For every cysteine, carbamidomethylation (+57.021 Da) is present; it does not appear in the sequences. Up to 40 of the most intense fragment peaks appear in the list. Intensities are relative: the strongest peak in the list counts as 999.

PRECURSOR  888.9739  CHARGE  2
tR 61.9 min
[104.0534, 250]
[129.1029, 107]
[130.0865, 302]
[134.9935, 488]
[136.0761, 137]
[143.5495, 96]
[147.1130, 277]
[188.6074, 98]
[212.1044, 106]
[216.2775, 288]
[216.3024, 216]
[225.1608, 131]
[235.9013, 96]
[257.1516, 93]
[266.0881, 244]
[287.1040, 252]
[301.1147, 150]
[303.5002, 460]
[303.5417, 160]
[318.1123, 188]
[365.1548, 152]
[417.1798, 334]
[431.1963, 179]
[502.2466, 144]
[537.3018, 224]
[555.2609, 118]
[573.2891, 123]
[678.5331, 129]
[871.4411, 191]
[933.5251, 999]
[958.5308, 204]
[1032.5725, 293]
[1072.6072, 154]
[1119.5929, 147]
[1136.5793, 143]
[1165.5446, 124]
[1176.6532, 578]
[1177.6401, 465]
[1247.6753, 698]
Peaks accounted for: 104.0534 = immonium M, 129.1029 = a2, 130.0865 = y1-NH3, 136.0761 = immonium Y, 147.1130 = y1, 318.1123 = GME internal, 417.1798 = b4, 431.1963 = GMEI internal, 537.3018 = y5, 933.5251 = y8, 1032.5725 = y9, 1176.6532 = y11, 1247.6753 = y12
Proposed sequence: VGMEIAGSVPWIGGYIK
Estimated probability: 90%
Mods: none
Chemical formula: C83H129N19O22S
Theoretical neutral mass: 1775.9280 Da
Mass error: +2.9 ppm
Intensity explained: 48%
Cleavages seen: 7 of 16
Observed mass: 1775.933 Da

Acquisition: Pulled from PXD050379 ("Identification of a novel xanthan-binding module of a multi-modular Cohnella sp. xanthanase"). The sample under study is from Cohnella sp. A xanthan-degrading Cohnella sp. isolate from spoiled food thickener was grown on LB, glucose mineral medium or xanthan mineral medium. Culture supernatant secretomes (three biological replicates per medium) were compared by label-free proteomics to find xanthan-induced enzymes, leading to the xanthanase CspXan9 and its novel CBM66 xanthan-binding module. Experimental condition: strain: 56 VKM B-36720; genome: JAZDQE000000000; material: culture supernatant (secretome); extract: in-gel tryptic digest. The proteins were cleaved with trypsin. Instrument = Q Exactive HF; fragmentation = HCD.